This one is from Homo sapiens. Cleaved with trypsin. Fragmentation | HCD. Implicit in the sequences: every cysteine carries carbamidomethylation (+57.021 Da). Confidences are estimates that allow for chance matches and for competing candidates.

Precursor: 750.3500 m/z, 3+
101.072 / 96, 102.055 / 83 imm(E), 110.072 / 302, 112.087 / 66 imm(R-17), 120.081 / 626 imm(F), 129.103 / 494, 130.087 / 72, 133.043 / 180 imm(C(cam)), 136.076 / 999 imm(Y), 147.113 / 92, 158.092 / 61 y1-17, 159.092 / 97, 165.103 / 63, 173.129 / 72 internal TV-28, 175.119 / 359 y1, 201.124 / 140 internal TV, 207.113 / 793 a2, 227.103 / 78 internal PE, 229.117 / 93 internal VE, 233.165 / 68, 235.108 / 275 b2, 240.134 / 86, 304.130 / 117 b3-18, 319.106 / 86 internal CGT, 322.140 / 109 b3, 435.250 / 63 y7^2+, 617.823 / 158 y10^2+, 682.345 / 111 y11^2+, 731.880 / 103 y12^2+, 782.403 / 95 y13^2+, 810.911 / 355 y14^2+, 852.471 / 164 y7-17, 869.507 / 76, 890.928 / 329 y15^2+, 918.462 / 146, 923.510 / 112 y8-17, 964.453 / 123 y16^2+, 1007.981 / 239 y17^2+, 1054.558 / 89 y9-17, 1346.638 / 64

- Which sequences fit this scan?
  AYSFCGTVEYMAPEVVNRR
Chance of being right: 0.90

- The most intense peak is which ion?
  It is imm(Y) at m/z 136.076: the immonium ion of tyrosine.

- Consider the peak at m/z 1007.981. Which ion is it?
  The signal at m/z 1007.981 corresponds to y17^2+, namely the last 17 residues (SFCGTVEYMAPEVVNRR), charge 2+.